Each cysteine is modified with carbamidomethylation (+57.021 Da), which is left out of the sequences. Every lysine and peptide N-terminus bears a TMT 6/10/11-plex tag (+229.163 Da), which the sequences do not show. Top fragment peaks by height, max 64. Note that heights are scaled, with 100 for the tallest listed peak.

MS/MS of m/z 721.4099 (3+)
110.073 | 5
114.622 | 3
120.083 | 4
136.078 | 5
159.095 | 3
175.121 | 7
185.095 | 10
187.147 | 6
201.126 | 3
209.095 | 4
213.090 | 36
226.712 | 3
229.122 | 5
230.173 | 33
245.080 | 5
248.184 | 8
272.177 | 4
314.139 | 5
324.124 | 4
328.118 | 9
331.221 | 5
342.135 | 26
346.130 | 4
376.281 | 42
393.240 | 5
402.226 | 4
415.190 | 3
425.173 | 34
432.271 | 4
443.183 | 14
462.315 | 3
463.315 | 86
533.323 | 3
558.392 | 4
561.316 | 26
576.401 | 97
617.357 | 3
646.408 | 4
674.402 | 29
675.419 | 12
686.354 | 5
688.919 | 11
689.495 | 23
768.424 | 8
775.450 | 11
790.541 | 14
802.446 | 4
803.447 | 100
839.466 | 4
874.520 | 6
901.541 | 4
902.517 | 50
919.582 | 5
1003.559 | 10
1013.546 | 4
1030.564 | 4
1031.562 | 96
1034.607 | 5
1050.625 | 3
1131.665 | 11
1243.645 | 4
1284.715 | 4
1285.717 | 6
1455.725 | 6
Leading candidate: TTELEVEPDETILSK
Confidence: high, 99%
Modified residues: only the fixed ones
Formula: C89[13C]8H162N18[15N]2O34
Calculated monoisotopic mass: 2161.1771 Da
Explained intensity: 79%
Bond coverage: 13 of 14
Stretches of unproven order: T11-I12
Interpreted peaks:
110.073 | 5 [?]
114.622 | 3 [?]
120.083 | 4 [?]
136.078 | 5 [?]
159.095 | 3 [?]
175.121 | 7 [?]
185.095 | 10 [internal PD-CO]
187.147 | 6 [?]
201.126 | 3 [internal LS]
209.095 | 4 [?]
213.090 | 36 [internal PD]
226.712 | 3 [?]
229.122 | 5 [internal EV]
230.173 | 33 [cleaved tag]
245.080 | 5 [internal DE]
248.184 | 8 [?]
272.177 | 4 [?]
314.139 | 5 [?]
324.124 | 4 [internal EPD-H2O]
328.118 | 9 [internal DET-H2O]
331.221 | 5 [b1]
342.135 | 26 [internal EPD]
346.130 | 4 [internal DET]
376.281 | 42 [y1]
393.240 | 5 [?]
402.226 | 4 [?]
415.190 | 3 [?]
425.173 | 34 [?]
432.271 | 4 [b2]
443.183 | 14 [internal PDET]
462.315 | 3 [?]
463.315 | 86 [y2]
533.323 | 3 [a3]
558.392 | 4 [y3-H2O]
561.316 | 26 [b3]
576.401 | 97 [y3]
617.357 | 3 [?]
646.408 | 4 [a4]
674.402 | 29 [b4]
675.419 | 12 [?]
686.354 | 5 [?]
688.919 | 11 [?]
689.495 | 23 [?]
768.424 | 8 [?]
775.450 | 11 [a5]
790.541 | 14 [y5]
802.446 | 4 [?]
803.447 | 100 [b5]
839.466 | 4 [?]
874.520 | 6 [a6]
901.541 | 4 [?]
902.517 | 50 [b6]
919.582 | 5 [y6]
1003.559 | 10 [a7]
1013.546 | 4 [b7-H2O]
1030.564 | 4 [?]
1031.562 | 96 [b7]
1034.607 | 5 [y7]
1050.625 | 3 [?]
1131.665 | 11 [y8]
1243.645 | 4 [b9]
1284.715 | 4 [?]
1285.717 | 6 [?]
1455.725 | 6 [b11-H2O]

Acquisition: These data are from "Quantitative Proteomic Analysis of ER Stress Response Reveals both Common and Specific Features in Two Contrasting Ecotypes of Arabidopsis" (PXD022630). The sample analysed here came from Arabidopsis thaliana. The peptides result from digestion with trypsin. Acquired on Q Exactive with HCD.